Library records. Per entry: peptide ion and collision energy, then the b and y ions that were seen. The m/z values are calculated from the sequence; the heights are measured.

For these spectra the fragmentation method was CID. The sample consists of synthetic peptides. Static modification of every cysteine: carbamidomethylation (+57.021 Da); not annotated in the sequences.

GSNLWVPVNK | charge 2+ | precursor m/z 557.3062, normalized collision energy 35
259.104 / 0.07 = b3+
261.156 / 0.07 = y2+
360.224 / 0.02 = y3+
371.716 / 0.01 = y6++
372.188 / 0.28 = b4+
428.258 / 0.05 = y7++
457.277 / 1.00 = y4+
485.279 / 0.05 = y8++
528.795 / 0.01 = y9++
657.336 / 0.68 = b6+
742.425 / 0.74 = y6+
754.388 / 0.01 = b7+
853.457 / 0.05 = b8+
855.509 / 0.05 = y7+
967.500 / 0.06 = b9+
969.552 / 0.01 = y8+

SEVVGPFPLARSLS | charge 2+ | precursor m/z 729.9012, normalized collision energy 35
217.082 / 0.07 = b2+
219.134 / 0.01 = y2+
306.166 / 0.01 = y3+
316.150 / 0.26 = b3+
372.224 / 0.01 = y7++
415.219 / 0.15 = b4+
462.267 / 0.10 = y4+
472.240 / 0.11 = b5+
494.285 / 0.04 = y9++
522.795 / 0.10 = y10++
533.304 / 0.14 = y5+
569.293 / 0.05 = b6+
572.330 / 0.26 = y11++
577.322 / 0.03 = b11++
620.838 / 0.06 = b12++
621.864 / 0.28 = y12++
677.380 / 1.00 = b13++
686.385 / 0.01 = y13++
716.361 / 0.16 = b7+
743.441 / 0.38 = y7+
813.414 / 0.01 = b8+
890.509 / 0.02 = y8+
926.498 / 0.10 = b9+
987.562 / 0.56 = y9+
997.535 / 0.07 = b10+
1044.584 / 0.92 = y10+
1143.652 / 0.16 = y11+
1153.636 / 0.05 = b11+
1240.668 / 0.04 = b12+
1242.720 / 0.02 = y12+
1353.753 / 0.01 = b13+

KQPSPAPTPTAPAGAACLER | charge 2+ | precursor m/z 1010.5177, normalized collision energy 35
304.162 / 0.01 = y2+
354.214 / 0.01 = b3+
417.246 / 0.01 = y3+
441.246 / 0.03 = b4+
503.272 / 0.01 = b10++
508.253 / 0.02 = y10++
538.298 / 0.01 = b5+
558.777 / 0.01 = y11++
577.276 / 0.02 = y4+
587.317 / 0.01 = b12++
607.303 / 0.10 = y12++
609.336 / 0.05 = b6+
622.835 / 0.01 = b13++
648.313 / 0.02 = y5+
651.346 / 0.01 = b14++
657.827 / 0.01 = y13++
706.354 / 0.16 = y14++
706.388 / 0.16 = b7+
719.350 / 0.01 = y6+
722.383 / 0.01 = b16++
741.872 / 0.02 = y15++
776.372 / 0.05 = y7+
790.398 / 0.35 = y16++
802.398 / 0.02 = b17++
807.436 / 0.07 = b8+
833.914 / 0.05 = y17++
847.409 / 0.02 = y8+
882.441 / 1.00 = y18++
904.489 / 0.01 = b9+
923.462 / 0.01 = b19++
944.462 / 0.40 = y9+
946.470 / 0.15 = y19++
1015.499 / 0.05 = y10+
1076.573 / 0.07 = b11+
1116.547 / 0.03 = y11+
1173.626 / 0.01 = b12+
1213.599 / 0.47 = y12+
1244.663 / 0.01 = b13+
1301.685 / 0.01 = b14+
1314.647 / 0.04 = y13+
1372.722 / 0.01 = b15+
1411.700 / 0.59 = y14+
1443.759 / 0.01 = b16+
1482.737 / 0.03 = y15+
1579.790 / 0.29 = y16+
1603.790 / 0.01 = b17+
1666.822 / 0.03 = y17+
1716.874 / 0.01 = b18+
1763.875 / 0.20 = y18+
1845.916 / 0.04 = b19+

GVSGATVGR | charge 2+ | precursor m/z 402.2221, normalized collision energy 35
157.097 / 0.11 = b2+
175.119 / 0.17 = y1+
232.140 / 0.03 = y2+
244.129 / 0.07 = b3+
252.150 / 0.01 = y5++
280.661 / 0.01 = y6++
301.151 / 0.04 = b4+
324.177 / 1.00 = y7++
331.209 / 0.06 = y3+
372.188 / 0.23 = b5+
373.711 / 0.06 = y8++
432.257 / 0.15 = y4+
473.235 / 0.05 = b6+
503.294 / 0.13 = y5+
560.315 / 0.10 = y6+
572.304 / 0.02 = b7+
629.325 / 0.02 = b8+
647.347 / 0.27 = y7+

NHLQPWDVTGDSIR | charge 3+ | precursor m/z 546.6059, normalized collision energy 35
175.119 / 0.04 = y1+
183.100 / 0.01 = b3++
188.121 / 0.01 = y3++
247.130 / 0.01 = b4++
252.109 / 0.03 = b2+
274.145 / 0.01 = y5++
288.203 / 0.04 = y2+
295.656 / 0.01 = b5++
324.669 / 0.17 = y6++
365.193 / 0.06 = b3+
374.203 / 0.17 = y7++
375.235 / 0.39 = y3+
388.696 / 0.10 = b6++
431.717 / 0.03 = y8++
446.209 / 0.21 = b7++
490.262 / 0.21 = y4+
493.252 / 0.29 = b4+
495.743 / 1.00 = b8++
524.757 / 0.07 = y9++
547.283 / 0.01 = y5+
573.283 / 0.22 = y10++
574.778 / 0.11 = b10++
590.305 / 0.03 = b5+
632.291 / 0.07 = b11++
637.312 / 0.02 = y11++
648.331 / 0.59 = y6+
675.807 / 0.04 = b12++
732.349 / 0.05 = b13++
747.400 / 0.13 = y7+
762.384 / 0.06 = y13++
776.384 / 0.05 = b6+
862.427 / 0.15 = y8+
891.411 / 0.17 = b7+
990.479 / 0.12 = b8+
1048.506 / 0.01 = y9+
1091.527 / 0.01 = b9+
1145.559 / 0.01 = y10+
1148.548 / 0.01 = b10+

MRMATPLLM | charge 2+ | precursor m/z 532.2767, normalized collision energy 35
150.058 / 0.01 = y1+
263.142 / 0.09 = y2+
288.149 / 0.03 = b2+
296.141 / 0.01 = b5++
344.667 / 0.04 = b6++
376.226 / 0.01 = y3+
401.209 / 0.06 = b7++
419.189 / 0.01 = b3+
457.751 / 1.00 = b8++
466.756 / 0.01 = y8++
473.279 / 0.23 = y4+
490.226 / 0.05 = b4+
574.327 / 0.04 = y5+
591.274 / 0.24 = b5+
645.364 / 0.01 = y6+
688.327 / 0.01 = b6+
776.404 / 0.01 = y7+
801.411 / 0.20 = b7+
914.495 / 0.24 = b8+
932.506 / 0.01 = y8+

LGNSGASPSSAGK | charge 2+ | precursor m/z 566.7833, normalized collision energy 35
171.113 / 0.01 = b2+
204.134 / 0.08 = y2+
275.171 / 0.15 = y3+
285.156 / 0.08 = b3+
317.164 / 0.01 = y7++
362.203 / 0.09 = y4+
372.188 / 0.21 = b4+
381.193 / 0.02 = y9++
424.709 / 0.02 = y10++
429.209 / 0.08 = b5+
449.235 / 0.03 = y5+
481.731 / 0.22 = y11++
500.246 / 0.16 = b6+
510.241 / 0.09 = y12++
546.288 / 1.00 = y6+
587.278 / 0.06 = b7+
633.320 / 1.00 = y7+
684.331 / 0.01 = b8+
704.357 / 0.44 = y8+
761.379 / 0.97 = y9+
771.363 / 0.03 = b9+
848.411 / 0.32 = y10+
858.395 / 0.11 = b10+
929.432 / 0.09 = b11+
962.454 / 0.07 = y11+
986.454 / 0.03 = b12+
1019.475 / 0.06 = y12+

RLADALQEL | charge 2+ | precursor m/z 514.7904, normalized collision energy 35
228.632 / 0.01 = b4++
261.145 / 0.13 = y2+
264.150 / 0.01 = b5++
270.192 / 0.01 = b2+
341.230 / 0.03 = b3+
384.722 / 0.19 = b7++
389.203 / 0.12 = y3+
449.243 / 1.00 = b8++
456.257 / 0.04 = b4+
502.287 / 0.03 = y4+
527.294 / 0.12 = b5+
573.324 / 0.02 = y5+
640.378 / 0.45 = b6+
688.351 / 0.02 = y6+
759.388 / 0.01 = y7+
768.436 / 0.66 = b7+
872.472 / 0.01 = y8+
897.479 / 0.22 = b8+

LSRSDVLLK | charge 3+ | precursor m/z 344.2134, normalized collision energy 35
147.113 / 0.02 = y1+
179.116 / 0.01 = b3++
187.144 / 0.01 = y3++
201.123 / 0.01 = b2+
222.632 / 0.01 = b4++
236.678 / 0.01 = y4++
260.197 / 0.04 = y2+
280.145 / 0.05 = b5++
294.192 / 0.01 = y5++
329.680 / 0.03 = b6++
337.708 / 0.01 = y6++
357.224 / 0.01 = b3+
373.281 / 0.12 = y3+
386.222 / 0.01 = b7++
415.758 / 0.08 = y7++
442.764 / 0.01 = b8++
459.274 / 1.00 = y8++
472.349 / 0.04 = y4+
559.283 / 0.03 = b5+
587.376 / 0.01 = y5+
658.352 / 0.04 = b6+
674.408 / 0.01 = y6+
771.436 / 0.01 = b7+

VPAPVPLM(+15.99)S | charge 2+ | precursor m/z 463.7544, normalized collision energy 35
197.128 / 0.37 = b2+
253.085 / 1.00 = y2+
268.166 / 0.24 = b3+
365.218 / 1.00 = b4+
366.169 / 0.28 = y3+
464.287 / 0.01 = b5+
561.340 / 0.05 = b6+
562.291 / 0.02 = y5+
659.343 / 0.05 = y6+
674.424 / 0.36 = b7+
730.380 / 0.01 = y7+
821.459 / 0.39 = b8+
827.433 / 0.01 = y8+

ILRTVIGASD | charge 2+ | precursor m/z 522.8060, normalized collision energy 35
221.077 / 0.48 = y2+
227.175 / 0.04 = b2+
292.114 / 0.03 = y3+
292.200 / 0.03 = b5++
348.742 / 0.01 = b6++
349.135 / 0.18 = y4+
377.253 / 0.01 = b7++
383.277 / 0.12 = b3+
412.771 / 0.13 = b8++
456.287 / 0.44 = b9++
462.219 / 0.26 = y5+
466.264 / 0.02 = y9++
484.324 / 0.04 = b4+
561.288 / 0.01 = y6+
583.393 / 0.33 = b5+
662.336 / 0.11 = y7+
696.477 / 0.88 = b6+
753.498 / 0.13 = b7+
818.437 / 0.21 = y8+
824.535 / 1.00 = b8+
911.567 / 0.06 = b9+
931.521 / 0.02 = y9+

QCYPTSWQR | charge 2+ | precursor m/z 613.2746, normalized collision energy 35
175.119 / 0.01 = y1+
289.096 / 0.08 = b2+
303.178 / 0.11 = y2+
339.172 / 0.01 = y5++
387.698 / 0.32 = y6++
452.160 / 0.14 = b3+
469.230 / 0.23 = y7++
489.257 / 0.21 = y3+
549.213 / 0.03 = b4+
549.245 / 0.03 = y8++
576.289 / 0.21 = y4+
650.260 / 0.01 = b5+
677.337 / 0.11 = y5+
737.292 / 0.01 = b6+
774.389 / 1.00 = y6+
923.372 / 0.01 = b7+
937.453 / 0.24 = y7+
1051.430 / 0.02 = b8+
1097.483 / 0.01 = y8+